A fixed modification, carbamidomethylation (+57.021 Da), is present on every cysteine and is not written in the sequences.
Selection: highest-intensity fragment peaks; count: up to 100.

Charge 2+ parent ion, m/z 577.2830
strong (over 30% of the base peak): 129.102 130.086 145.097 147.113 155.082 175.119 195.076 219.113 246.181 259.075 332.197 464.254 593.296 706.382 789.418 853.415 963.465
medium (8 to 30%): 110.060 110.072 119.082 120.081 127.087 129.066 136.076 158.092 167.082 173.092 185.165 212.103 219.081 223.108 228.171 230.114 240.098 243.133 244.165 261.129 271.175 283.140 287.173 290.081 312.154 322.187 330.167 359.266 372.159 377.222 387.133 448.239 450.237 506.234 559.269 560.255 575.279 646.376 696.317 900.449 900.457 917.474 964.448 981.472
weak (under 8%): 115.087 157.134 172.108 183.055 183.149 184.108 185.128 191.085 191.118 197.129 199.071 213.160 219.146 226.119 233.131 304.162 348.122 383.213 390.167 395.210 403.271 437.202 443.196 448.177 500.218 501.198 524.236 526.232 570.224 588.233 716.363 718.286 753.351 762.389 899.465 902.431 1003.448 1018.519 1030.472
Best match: ATQM(ox)LESMVK
How sure: almost certain
Other possibilities: -
Elemental formula: C47H84N12O17S2
Calculated mass: 1152.5519 Da
Mass error: -0.4 ppm
Matched intensity: 50%
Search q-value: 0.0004
Source protein: Pyruvate kinase (LOC118281561, A0A2H1V6Z8)
Measured neutral mass: 1152.551 Da
Peptide ends: one end was not made by the enzyme
Residues whose order the peaks leave open: A1-T2
Peak assignments:
147.113 → y(1)
246.181 → y(2)
377.222 → y(3)
464.254 → y(4)
593.296 → y(5)
706.382 → y(6)
853.415 → y(7)
981.472 → y(8)
173.092 → b(2)
129.102 → y(1)-H2O
130.086 → y(1)-NH3
228.171 → y(2)-H2O
789.418 → y(7)-CH4SO
917.474 → y(8)-CH4SO
963.465 → y(8)-H2O
964.448 → y(8)-NH3
1018.519 → y(9)-CH4SO
155.082 → b(2)-H2O
283.140 → b(3)-H2O
145.097 → a(2)
312.154 → int(LES-H2O)
330.167 → int(LES)
348.122 → int(ESM)
372.159 → int(M(ox)LE-H2O)
390.167 → int(M(ox)LE)

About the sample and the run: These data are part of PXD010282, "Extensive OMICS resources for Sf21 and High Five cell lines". Species listed for the study: Spodoptera frugiperda and Trichoplusia ni. The enzyme used for digestion was trypsin. Fragment m/z values are singly charged equivalents where a charge could be assigned, and as recorded otherwise.